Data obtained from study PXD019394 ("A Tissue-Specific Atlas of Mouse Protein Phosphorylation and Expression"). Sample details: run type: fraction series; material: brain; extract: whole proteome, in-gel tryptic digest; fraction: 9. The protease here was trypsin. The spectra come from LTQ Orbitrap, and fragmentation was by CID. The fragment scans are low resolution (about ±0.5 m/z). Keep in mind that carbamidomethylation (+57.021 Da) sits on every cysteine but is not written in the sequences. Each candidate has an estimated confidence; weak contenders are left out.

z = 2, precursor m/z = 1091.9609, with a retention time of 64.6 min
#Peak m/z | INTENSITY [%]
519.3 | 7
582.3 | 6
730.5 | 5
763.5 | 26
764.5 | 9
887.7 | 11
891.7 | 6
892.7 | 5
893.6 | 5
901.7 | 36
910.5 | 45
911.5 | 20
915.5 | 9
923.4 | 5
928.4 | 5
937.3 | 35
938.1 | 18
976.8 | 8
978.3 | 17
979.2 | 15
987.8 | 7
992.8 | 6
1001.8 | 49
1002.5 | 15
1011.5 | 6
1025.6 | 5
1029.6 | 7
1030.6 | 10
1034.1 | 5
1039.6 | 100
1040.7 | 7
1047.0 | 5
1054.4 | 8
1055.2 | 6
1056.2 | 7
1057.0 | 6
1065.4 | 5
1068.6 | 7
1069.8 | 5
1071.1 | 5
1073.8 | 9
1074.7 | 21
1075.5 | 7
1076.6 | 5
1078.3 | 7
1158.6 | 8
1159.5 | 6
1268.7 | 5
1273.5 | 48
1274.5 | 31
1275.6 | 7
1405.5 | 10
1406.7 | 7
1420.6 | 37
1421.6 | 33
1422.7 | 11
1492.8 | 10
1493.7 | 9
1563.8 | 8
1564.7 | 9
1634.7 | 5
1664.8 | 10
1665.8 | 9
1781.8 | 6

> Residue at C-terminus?
Tyrosine, symbol Y.

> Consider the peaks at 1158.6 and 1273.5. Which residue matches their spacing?
The match is aspartate (D): gap 114.9, residue mass 115.0.

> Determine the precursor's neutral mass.
The expression (m/z − 1.00728) × 2 evaluates to 2181.907 Da.

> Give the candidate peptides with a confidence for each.
ACGLFAASHNEDFPFHAEY (prob. 90%)

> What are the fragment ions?
519.3: y(4); 763.5: y(6); 910.5: y(7); 1025.6: y(8); 1268.7: y(10); 1405.5: y(11); 1492.8: y(12); 1563.8: y(13); 1634.7: y(14); 1781.8: y(15); 891.7: y(15)++; 915.5: b(9); 1029.6: b(10); 1158.6: b(11); 1273.5: b(12); 1420.6: b(13); 1664.8: b(15); 901.7: b(16)++; 937.3: b(17)++; 1001.8: b(18)++; 1011.5: b(10)-H2O; 764.5: y(6) isotope; 911.5: y(7) isotope; 1159.5: b(11) isotope; 1274.5: b(12) isotope; 1406.7: y(11) isotope; 1421.6: b(13) isotope; 1493.7: y(12) isotope; 1665.8: b(15) isotope

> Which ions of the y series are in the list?
y4, y6, y7, y8, y10, y11, y12, y13, y14 and y15.

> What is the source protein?
aldose reductase (Akr1b10, Q8BIV6), residues 298 to 316.

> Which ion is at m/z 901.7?
m/z 901.7 is labelled b(16)++, which refers to the first 16 residues (ACGLFAASHNEDFPFH), charge 2+.